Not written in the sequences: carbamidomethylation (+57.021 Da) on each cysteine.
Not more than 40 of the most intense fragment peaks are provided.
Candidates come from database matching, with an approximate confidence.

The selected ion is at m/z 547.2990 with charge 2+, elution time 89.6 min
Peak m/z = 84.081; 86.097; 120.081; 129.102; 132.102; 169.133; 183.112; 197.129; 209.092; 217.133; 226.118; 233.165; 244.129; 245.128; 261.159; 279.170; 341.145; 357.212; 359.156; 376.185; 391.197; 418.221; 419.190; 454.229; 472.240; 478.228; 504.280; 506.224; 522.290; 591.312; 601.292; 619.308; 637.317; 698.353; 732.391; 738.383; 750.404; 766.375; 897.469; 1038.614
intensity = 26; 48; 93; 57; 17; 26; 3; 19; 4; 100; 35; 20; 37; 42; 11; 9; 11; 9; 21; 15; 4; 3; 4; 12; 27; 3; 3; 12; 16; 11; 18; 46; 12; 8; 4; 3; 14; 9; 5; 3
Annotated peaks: 120.081 (F immonium) | 86.097 (L/I immonium) | 619.308 (y5-H2O) | 472.240 (internal LDKD) | 169.133 (a2) | 84.081 (K-NH3 immonium) | 359.156 (internal DKD) | 197.129 (b2) | 132.102 (y1) | 522.290 (y4) | 376.185 (y3-H2O) | 750.404 (y6) | 637.317 (y5) | 506.224 (internal DKDF) | 261.159 (y2-H2O) | 279.170 (y2) | 357.212 (internal LDK) | 897.469 (y7) | 391.197 (internal KDF) | 732.391 (y6-H2O) | 504.280 (y4-H2O)
Assignment: VPFLDKDFL
Confidence in the match: secure
PTMs: none; Formula: C54H80N10O14; Calculated monoisotopic mass: 1092.5855 Da; Share of listed intensity explained: 53%; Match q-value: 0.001; Protein match: Asparagine synthetase [glutamine-hydrolyzing] 2 (ASN2, P49090); Observed mass: 1092.583 Da; Order taken from the database: V1-P2, K6-D7

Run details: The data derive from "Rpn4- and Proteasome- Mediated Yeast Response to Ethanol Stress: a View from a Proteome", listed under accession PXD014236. Sample: Saccharomyces cerevisiae. The proteins were cleaved with trypsin. Instrument = Q Exactive HF.